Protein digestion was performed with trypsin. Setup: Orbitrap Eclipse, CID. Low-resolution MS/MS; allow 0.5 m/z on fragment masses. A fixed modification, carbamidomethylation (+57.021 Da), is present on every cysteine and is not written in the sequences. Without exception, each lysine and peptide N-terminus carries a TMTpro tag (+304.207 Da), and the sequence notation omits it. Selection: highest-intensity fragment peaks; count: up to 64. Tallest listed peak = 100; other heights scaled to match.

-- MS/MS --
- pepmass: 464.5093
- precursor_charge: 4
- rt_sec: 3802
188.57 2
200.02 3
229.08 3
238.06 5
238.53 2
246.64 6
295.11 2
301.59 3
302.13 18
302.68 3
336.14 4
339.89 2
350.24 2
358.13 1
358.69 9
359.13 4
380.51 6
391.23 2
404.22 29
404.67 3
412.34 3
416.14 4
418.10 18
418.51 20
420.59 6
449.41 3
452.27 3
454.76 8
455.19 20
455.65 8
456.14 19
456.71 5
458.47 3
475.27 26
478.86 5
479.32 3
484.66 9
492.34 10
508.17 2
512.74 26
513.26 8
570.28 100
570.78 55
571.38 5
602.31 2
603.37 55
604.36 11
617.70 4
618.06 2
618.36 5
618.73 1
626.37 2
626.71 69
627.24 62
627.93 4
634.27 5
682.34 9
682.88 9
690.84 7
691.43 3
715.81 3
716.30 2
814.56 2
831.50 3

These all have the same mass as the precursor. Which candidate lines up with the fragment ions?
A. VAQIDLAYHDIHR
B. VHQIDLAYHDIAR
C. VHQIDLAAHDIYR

Candidate A, VAQIDLAYHDIHR. Matches among the b and y ions: 15 for A, 9 for B and 5 for C.

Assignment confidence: very high, 99%
Fragment assignments: 302.13 [b3^2+], 358.69 [b4^2+], 404.22 [b1], 418.51 [y10^3+], 475.27 [b2], 484.66 [y12^3+], 512.74 [y8^2+], 570.28 [y9^2+], 603.37 [b3], 604.36 [b3 isotope], 626.71 [y10^2+], 682.34 [y11-NH3^2+ or y11-H2O^2+], 690.84 [y11^2+], 715.81 [b10^2+], 831.50 [b5]